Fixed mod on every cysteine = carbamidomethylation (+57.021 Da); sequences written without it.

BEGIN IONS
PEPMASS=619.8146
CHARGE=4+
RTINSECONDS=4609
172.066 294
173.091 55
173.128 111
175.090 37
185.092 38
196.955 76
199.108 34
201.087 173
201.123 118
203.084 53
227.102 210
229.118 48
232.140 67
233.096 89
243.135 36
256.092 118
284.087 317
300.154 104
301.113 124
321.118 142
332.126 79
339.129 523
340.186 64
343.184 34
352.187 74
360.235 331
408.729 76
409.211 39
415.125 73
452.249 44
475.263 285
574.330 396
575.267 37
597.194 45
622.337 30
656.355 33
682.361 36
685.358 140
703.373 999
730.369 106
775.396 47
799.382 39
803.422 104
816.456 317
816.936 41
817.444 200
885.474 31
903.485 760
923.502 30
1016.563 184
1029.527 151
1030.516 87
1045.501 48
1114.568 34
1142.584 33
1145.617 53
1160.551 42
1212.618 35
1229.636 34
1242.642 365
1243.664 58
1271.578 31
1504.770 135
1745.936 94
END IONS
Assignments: 360.235 (y3 +GRK), 475.263 (y4 +D), 574.330 (y5 +V), 703.373 (y6 +E), 352.187 (y6²⁺), 816.456 (y7 +I), 408.729 (y7²⁺), 903.485 (y8 +S), 452.249 (y8²⁺), 1016.563 (y9 +L), 1145.617 (y10 +E), 1504.770 (y13 +DFP), 816.936 (y14²⁺ +K), 1745.936 (y15 +L), 682.361 (y18³⁺ +AEV), 301.113 (b3 +GNE), 685.358 (y6-H2O), 343.184 (y6-H2O²⁺), 885.474 (y8-H2O), 284.087 (b3-NH3), 415.125 (b4-NH3), 173.091 (AE-CO internal), 173.128 (LS-CO internal), 175.090 (MA-CO internal), 199.108 (PE-CO internal), 201.087 (AE internal), 201.123 (LS internal), 203.084 (MA internal), 227.102 (PE internal), 229.118 (EV internal), 243.135 (EL internal), 300.154 (AEV internal), 332.126 (EMA internal), 340.186 (PEL internal)
Top candidate: GNEMAEVLKDFPELSIEVDGRK
Assignment confidence: confident
Other candidates: none found
Mods: none
Monoisotopic mass: 2475.2315 Da
Error: -0.9 ppm
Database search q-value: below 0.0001
Protein match: V-type proton ATPase catalytic subunit A (SMACR_07533, A0A8S8ZUJ3)
Protein's organism: Sordaria macrospora

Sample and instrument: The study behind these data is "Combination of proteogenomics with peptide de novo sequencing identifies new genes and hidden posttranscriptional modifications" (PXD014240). The sample was sourced from Sordaria macrospora. Digestion: trypsin.